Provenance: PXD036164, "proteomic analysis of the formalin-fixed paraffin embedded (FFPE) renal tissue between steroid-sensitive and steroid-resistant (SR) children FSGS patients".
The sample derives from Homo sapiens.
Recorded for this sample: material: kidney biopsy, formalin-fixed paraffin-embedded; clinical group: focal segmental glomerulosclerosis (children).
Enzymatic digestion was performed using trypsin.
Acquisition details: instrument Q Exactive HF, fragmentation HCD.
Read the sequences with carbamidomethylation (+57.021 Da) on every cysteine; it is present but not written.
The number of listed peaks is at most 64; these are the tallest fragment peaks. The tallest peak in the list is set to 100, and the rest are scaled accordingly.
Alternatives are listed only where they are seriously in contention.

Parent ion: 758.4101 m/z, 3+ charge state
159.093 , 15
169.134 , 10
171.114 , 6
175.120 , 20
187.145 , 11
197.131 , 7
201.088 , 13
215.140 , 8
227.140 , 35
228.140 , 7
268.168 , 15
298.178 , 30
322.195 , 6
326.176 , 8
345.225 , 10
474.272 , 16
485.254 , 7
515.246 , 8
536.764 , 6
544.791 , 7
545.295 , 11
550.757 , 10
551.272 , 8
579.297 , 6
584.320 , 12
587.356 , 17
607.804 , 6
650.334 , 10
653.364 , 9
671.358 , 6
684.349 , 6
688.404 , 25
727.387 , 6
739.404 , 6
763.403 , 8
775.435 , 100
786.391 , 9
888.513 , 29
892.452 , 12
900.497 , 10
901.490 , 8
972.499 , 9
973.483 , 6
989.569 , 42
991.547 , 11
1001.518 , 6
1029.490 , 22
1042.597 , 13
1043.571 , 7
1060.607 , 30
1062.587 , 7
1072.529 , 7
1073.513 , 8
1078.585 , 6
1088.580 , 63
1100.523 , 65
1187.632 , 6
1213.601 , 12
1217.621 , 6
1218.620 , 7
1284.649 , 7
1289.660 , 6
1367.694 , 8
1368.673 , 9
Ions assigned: y1 (175.120); y3 (345.225); y4 (474.272); y5 (587.356); y6 (688.404); y7 (775.435); y8 (888.513); y9 (989.569); y10 (1060.607); b4 (485.254); b5 (584.320); b6 (671.358); b7 (786.391); b9 (1029.490); b9^2 (515.246); b10 (1100.523); b10^2 (550.757); b11 (1213.601); b12 (1284.649); y10-H2O (1042.597); y10-NH3 (1043.571); b13-H2O (1367.694); b13-H2O^2 (684.349); a10 (1072.529); internal-AV (171.114); internal-TI-CO (187.145); internal-TI-H2O (197.131); internal-EA (201.088); internal-TI (215.140); imm(W) (159.093)
Potential peptides:
#1 FVTHVSDWGALATISTLEAVR [99%]
Modifications: none
Theoretical neutral mass: 2272.1852 Da
Error: +10.2 ppm
Explained intensity: 59%
Bond coverage: 15 of 20
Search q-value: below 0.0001
From protein: Protein CREG1 (CREG1, O75629)
Location: 61-81
Order taken from the database: F1-H4, W8-G9, A19-V20